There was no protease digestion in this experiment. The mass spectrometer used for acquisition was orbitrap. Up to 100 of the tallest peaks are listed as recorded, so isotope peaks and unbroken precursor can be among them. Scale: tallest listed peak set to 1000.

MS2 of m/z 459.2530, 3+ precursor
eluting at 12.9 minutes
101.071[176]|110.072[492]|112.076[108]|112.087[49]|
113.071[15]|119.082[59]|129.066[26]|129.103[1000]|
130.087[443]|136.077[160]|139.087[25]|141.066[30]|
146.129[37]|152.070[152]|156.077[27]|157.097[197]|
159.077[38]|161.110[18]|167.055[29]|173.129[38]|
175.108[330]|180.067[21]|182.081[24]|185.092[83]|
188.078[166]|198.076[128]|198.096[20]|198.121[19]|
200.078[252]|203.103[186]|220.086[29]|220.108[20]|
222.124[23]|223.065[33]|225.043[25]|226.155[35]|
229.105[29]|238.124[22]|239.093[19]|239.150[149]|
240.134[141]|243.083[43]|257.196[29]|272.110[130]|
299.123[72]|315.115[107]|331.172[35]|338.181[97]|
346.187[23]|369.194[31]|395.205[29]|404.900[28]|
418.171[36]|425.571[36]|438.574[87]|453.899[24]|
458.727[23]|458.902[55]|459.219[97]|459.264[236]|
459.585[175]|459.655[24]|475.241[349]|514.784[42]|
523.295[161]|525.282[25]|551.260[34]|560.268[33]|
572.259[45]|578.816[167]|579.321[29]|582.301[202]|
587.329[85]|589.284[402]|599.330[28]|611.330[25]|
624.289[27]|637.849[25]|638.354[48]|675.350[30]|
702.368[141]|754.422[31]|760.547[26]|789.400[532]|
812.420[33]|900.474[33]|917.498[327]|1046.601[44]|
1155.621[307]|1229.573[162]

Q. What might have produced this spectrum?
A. TTQKKSLNHRY
Confidence in the match: almost certain, 99%

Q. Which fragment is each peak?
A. 789.40 -> y(6), 110.07 -> immonium H, 589.28 -> y(4), 475.24 -> y(3), 175.11 -> a(2), 917.50 -> y(7), 1155.62 -> y(9)-H2O, 203.10 -> b(2), 101.07 -> immonium Q, 578.82 -> y(9)-NH3^2, 523.30 -> y(8)^2, 136.08 -> immonium Y, 702.37 -> y(5), 338.18 -> y(2), 587.33 -> y(9)^2, 185.09 -> b(2)-H2O, 112.09 -> immonium R-NH3, 572.26 -> y(4)-NH3, 514.78 -> y(8)-NH3^2, 425.57 -> y(10)^3, 900.47 -> y(7)-NH3, 257.20 -> KK internal, 395.21 -> y(6)^2, 579.32 -> y(9)-NH3^2+i, 637.85 -> y(10)^2, 182.08 -> y(1), 238.12 -> y(3)^2